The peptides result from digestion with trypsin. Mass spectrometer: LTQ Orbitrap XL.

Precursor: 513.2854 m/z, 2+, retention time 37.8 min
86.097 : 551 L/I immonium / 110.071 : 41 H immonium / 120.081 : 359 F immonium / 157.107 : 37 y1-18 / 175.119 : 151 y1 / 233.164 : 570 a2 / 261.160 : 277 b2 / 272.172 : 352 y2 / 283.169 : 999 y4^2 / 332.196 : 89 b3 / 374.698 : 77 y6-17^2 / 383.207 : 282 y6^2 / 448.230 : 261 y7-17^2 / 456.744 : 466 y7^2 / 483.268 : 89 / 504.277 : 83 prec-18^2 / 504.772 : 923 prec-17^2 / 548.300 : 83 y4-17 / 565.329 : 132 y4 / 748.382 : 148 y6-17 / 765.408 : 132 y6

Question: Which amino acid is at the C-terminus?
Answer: The residue is arginine (R).

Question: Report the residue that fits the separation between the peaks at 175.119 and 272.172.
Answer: The spacing of 97.053 matches proline (P), whose residue mass is 97.053.

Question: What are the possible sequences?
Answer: LFAEHRPR (99%)

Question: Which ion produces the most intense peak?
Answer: m/z 283.169 is assigned as y4^2, that is, the last 4 residues (HRPR), charge 2+.

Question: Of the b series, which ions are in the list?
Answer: b2 and b3.

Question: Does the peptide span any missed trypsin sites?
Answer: Zero missed sites.

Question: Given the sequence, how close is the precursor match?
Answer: The calculated m/z equals 513.2856; accordingly, the error equals -0.4 ppm.